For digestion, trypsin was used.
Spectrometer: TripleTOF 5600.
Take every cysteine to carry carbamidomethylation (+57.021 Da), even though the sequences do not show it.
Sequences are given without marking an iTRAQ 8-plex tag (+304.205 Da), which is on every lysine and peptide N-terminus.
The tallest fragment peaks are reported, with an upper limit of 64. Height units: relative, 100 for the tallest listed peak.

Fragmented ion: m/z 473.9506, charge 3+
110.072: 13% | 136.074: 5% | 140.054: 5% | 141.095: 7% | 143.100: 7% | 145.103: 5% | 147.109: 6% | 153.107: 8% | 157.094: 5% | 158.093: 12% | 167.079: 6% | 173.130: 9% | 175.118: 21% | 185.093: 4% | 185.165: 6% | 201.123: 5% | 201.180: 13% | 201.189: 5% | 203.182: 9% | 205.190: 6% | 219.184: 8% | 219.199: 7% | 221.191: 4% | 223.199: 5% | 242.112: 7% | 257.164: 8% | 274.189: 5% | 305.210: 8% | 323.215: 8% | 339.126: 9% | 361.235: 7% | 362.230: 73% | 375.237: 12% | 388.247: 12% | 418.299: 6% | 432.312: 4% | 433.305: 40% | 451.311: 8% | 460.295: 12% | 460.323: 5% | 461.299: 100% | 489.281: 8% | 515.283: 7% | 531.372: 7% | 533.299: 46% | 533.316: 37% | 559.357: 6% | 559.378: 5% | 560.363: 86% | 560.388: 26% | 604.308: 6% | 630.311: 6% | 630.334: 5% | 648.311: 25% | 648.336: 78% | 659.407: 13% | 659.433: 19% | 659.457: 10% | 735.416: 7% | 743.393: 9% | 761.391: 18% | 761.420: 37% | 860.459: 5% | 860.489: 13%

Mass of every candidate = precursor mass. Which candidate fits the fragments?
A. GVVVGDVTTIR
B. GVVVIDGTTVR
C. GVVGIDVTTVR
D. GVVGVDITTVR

It's B: GVVVIDGTTVR. A count of matched b and y ions gives 7 for A, 11 for B, 7 for C and 7 for D.

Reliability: very strong, 99%
Annotated peaks: {"y1": 175.12, "y2": 274.19, "y3": 375.24, "y5": 533.30, "y6": 648.34, "y7": 761.42, "y8": 860.49, "b1": 362.23, "b2": 461.30, "b3": 560.36, "b4": 659.43, "y1-NH3": 158.09, "y2-NH3": 257.16, "y6-H2O": 630.31, "y7-H2O": 743.39, "a2": 433.31, "int TV-CO": 173.13, "int TV": 201.12, "whole tag": 305.21}